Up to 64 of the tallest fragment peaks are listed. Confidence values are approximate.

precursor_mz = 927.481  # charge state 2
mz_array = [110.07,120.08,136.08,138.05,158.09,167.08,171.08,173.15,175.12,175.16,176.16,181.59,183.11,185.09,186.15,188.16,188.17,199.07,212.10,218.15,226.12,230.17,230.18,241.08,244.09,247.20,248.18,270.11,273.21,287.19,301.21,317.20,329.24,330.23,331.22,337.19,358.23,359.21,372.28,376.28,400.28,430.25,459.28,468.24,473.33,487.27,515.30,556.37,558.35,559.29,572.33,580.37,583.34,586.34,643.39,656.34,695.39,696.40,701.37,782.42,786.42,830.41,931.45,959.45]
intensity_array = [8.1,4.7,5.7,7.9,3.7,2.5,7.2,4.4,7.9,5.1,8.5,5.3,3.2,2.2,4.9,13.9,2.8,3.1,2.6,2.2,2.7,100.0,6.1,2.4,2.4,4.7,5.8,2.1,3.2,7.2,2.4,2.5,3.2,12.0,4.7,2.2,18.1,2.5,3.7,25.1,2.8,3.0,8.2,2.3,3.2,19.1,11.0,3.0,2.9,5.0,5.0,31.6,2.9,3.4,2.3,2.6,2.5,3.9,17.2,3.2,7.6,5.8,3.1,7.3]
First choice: [TMT6plex]-QEVDEELSN[Deamidated]GFK[TMT6plex]
ID confidence: 0.99
PTMs: a TMT 6/10/11-plex tag on the N-terminus, deamidation on N9 and a TMT 6/10/11-plex tag on K12 | Formula: C75[13C]8H130N16[15N]2O29 | Theoretical neutral mass: 1852.9460 Da | Explained intensity: 55% | Backbone bonds with an ion: 10 of 11 | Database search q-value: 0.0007 | Source protein: Torsin-1A-interacting protein 1 (TOR1AIP1, A0A0B8RS71) | Protein's organism: Sus scrofa
What each peak is: tag ion = 230.17, y3 = 580.37, y1 = 376.28, b2 = 487.27, b1 = 358.23, b4 = 701.37, a1 = 330.23, a2 = 459.28, b6 = 959.45, b5 = 830.41, immonium F = 120.08, b3 = 586.34, y5 = 782.42, a6 = 931.45, a3 = 558.35, y4 = 695.39

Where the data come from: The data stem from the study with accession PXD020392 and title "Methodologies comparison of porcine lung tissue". Organism: Sus scrofa domesticus. Conditions of this sample: material: lung tissue; tmt mix: control and hydrogen sulfide inhalation lung samples; fraction: fraction 4. Cleaved with trypsin. The instrument was Orbitrap Fusion Lumos, and the fragmentation method was HCD.